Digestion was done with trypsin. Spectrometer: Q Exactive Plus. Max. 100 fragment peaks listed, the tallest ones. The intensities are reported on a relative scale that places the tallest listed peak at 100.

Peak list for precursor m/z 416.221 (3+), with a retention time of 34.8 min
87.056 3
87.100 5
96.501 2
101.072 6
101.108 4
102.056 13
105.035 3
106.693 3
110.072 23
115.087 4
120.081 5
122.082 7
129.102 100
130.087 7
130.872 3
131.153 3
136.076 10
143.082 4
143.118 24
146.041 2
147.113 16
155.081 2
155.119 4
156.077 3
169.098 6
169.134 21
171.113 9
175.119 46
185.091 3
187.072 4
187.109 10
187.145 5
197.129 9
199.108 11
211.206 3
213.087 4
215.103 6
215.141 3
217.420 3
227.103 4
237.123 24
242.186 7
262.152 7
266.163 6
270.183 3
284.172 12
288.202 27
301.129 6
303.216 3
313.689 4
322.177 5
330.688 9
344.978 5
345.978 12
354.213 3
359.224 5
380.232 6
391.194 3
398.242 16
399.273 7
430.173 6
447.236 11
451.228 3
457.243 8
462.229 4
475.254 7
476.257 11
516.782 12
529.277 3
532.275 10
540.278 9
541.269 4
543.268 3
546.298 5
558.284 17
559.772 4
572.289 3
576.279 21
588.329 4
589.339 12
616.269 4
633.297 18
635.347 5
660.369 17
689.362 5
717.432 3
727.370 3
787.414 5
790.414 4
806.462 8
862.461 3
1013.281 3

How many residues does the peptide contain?
Residue count: 11.

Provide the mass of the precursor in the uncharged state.
The value is 1245.641 Da, the product of (m/z − 1.00728) and 3.

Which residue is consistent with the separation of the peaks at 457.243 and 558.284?
Gap of 101.041 observed, consistent with residue mass 101.048 for threonine (T).

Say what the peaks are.
101.108 a1, 102.056 imm E, 110.072 imm H, 129.102 y1-18, 130.087 y1-17, 136.076 imm Y, 147.113 y1, 266.163 y2-18, 284.172 y2, 447.236 y3, 451.228 y7-18^2+, 457.243 b5, 540.278 b6-18, 541.269 b6-17, 558.284 b6, 559.772 y10^2+, 576.279 y4, 689.362 y5, 790.414 y6

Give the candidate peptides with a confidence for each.
KAAGETLEYHK
Confidence in the match: almost certain, 99%
Other contenders: -

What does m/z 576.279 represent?
m/z 576.279 is y4: the last 4 residues (EYHK), charge 1+.

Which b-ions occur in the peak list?
b5 and b6.